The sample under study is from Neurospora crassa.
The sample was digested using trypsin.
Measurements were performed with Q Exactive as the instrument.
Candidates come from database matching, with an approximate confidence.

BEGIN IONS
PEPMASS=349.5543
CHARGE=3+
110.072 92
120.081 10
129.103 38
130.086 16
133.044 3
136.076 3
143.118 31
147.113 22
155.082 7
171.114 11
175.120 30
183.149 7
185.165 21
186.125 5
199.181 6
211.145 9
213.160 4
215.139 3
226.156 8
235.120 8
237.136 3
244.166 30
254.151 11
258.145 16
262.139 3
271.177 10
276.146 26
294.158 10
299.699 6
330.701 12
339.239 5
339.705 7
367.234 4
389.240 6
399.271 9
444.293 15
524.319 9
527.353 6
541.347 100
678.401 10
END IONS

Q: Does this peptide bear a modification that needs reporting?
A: Negative.

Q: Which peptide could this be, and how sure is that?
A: VLGVHPGVLR
Estimated probability: 0.99
Alternatives: -

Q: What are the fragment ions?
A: 110.072 = imm(H); 143.118 = internal LG-28; 155.082 = internal PG; 171.114 = internal LG; 175.120 = y1; 185.165 = a2; 213.160 = b2; 235.120 = internal HP; 237.136 = internal VH; 254.151 = internal PGV; 271.177 = y5^2; 294.158 = internal GVH; 339.705 = y6^2; 367.234 = internal PGVL; 389.240 = y7^2; 444.293 = y4; 524.319 = y5-17; 541.347 = y5; 678.401 = y6